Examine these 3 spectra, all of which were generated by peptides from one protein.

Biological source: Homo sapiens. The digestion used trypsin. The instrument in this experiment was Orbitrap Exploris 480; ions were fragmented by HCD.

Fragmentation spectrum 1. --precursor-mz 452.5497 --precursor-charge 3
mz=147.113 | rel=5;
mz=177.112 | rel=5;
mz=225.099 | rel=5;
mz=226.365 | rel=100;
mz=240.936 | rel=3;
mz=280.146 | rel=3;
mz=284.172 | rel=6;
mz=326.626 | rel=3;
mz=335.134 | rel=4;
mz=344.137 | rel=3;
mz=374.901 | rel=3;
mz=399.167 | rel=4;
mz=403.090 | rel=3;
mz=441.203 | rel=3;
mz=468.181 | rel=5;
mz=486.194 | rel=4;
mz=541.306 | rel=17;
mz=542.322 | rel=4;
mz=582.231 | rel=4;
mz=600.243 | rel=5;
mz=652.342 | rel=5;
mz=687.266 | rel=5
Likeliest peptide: HSSSSNSQGSIHK (99%)
Fragment ions: 147.113 [y1]; 225.099 [b2]; 284.172 [y2]; 335.134 [b7-H2O++]; 344.137 [b7++]; 399.167 [b4]; 468.181 [b5-H2O]; 486.194 [b5]; 541.306 [y5]; 582.231 [b6-H2O]; 600.243 [b6]; 652.342 [y6-NH3]; 687.266 [b7]

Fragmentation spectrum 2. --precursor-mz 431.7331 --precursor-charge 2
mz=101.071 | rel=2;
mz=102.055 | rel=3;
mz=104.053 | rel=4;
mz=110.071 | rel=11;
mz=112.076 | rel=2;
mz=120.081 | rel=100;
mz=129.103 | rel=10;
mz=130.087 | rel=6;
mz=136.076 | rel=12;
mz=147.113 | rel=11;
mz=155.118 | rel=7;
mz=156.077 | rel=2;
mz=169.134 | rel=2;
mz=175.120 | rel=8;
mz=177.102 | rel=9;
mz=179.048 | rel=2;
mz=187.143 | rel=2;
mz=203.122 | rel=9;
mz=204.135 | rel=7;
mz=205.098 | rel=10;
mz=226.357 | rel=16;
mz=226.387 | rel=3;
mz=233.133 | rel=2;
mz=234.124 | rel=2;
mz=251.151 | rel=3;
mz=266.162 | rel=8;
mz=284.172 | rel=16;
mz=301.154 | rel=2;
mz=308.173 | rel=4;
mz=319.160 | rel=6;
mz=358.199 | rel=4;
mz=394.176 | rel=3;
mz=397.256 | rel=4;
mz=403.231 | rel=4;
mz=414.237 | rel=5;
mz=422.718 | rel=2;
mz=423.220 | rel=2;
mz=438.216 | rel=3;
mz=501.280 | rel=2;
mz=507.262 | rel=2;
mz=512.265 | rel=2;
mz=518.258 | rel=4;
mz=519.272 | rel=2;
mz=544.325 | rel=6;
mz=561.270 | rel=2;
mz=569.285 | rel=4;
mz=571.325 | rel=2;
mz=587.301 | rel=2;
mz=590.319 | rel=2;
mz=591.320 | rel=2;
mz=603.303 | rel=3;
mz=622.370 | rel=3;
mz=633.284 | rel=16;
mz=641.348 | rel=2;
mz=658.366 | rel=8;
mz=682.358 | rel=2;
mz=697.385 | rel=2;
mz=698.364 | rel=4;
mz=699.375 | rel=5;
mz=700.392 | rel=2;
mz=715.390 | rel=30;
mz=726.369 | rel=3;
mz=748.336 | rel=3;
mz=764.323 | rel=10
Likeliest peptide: FGNFIHK (99%)
Fragment ions: 110.071 [imm H]; 120.081 [imm F]; 129.103 [y1-H2O]; 130.087 [y1-NH3]; 147.113 [y1]; 177.102 [a2]; 205.098 [b2]; 251.151 [int IH]; 266.162 [y2-H2O]; 284.172 [y2]; 358.199 [y6++]; 397.256 [y3]; 423.220 [precursor-NH3++]; 512.265 [int NFIH]; 544.325 [y4]; 658.366 [y5]; 698.364 [y6-NH3]; 715.390 [y6]

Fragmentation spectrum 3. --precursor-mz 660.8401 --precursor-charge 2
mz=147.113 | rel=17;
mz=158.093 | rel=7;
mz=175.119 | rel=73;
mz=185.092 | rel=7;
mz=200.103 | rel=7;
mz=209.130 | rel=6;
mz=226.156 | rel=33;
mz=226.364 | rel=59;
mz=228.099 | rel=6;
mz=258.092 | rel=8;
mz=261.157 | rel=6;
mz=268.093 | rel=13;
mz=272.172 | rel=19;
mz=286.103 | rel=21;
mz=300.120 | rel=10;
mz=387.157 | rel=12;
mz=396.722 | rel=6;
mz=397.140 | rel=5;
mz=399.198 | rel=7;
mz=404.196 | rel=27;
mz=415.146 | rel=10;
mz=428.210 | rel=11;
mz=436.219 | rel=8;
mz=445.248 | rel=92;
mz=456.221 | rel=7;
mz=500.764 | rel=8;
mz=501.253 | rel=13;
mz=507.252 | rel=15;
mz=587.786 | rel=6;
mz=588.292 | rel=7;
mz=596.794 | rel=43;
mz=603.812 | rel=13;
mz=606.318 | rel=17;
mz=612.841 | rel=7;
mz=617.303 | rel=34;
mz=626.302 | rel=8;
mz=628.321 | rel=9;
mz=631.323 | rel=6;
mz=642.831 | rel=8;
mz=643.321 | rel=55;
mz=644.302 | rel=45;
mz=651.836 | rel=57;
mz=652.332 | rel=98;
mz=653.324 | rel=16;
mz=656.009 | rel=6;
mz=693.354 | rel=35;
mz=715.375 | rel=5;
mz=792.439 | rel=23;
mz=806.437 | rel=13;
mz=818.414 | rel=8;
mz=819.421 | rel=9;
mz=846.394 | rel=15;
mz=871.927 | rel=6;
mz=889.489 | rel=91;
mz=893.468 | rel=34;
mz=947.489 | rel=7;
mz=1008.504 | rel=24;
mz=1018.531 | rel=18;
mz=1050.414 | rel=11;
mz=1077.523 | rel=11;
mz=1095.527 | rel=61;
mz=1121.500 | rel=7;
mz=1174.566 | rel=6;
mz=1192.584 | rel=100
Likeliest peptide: KPSDSLSVASSSR (99%)
Fragment ions: 158.093 [y1-NH3]; 175.119 [y1]; 185.092 [int PS]; 209.130 [b2-NH3]; 226.156 [b2]; 300.120 [int PSD]; 428.210 [b4]; 436.219 [y4]; 507.252 [y5]; 587.786 [y12-H2O++]; 588.292 [y12-H2O++ M+1]; 596.794 [y12++]; 606.318 [y6]; 651.836 [precursor-H2O++]; 652.332 [precursor-NH3++]; 693.354 [y7]; 806.437 [y8]; 893.468 [y9]; 1008.504 [y10]; 1077.523 [y11-H2O]; 1095.527 [y11]; 1174.566 [y12-H2O]; 1192.584 [y12]

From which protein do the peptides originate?
Protein FAM83B (FAM83B, Q5T0W9).

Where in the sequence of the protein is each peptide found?
KPSDSLSVASSSR (418-430), HSSSSNSQGSIHK (832-844), FGNFIHK (1003-1009).

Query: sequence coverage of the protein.
A total of 33 of 1011 residues (3%).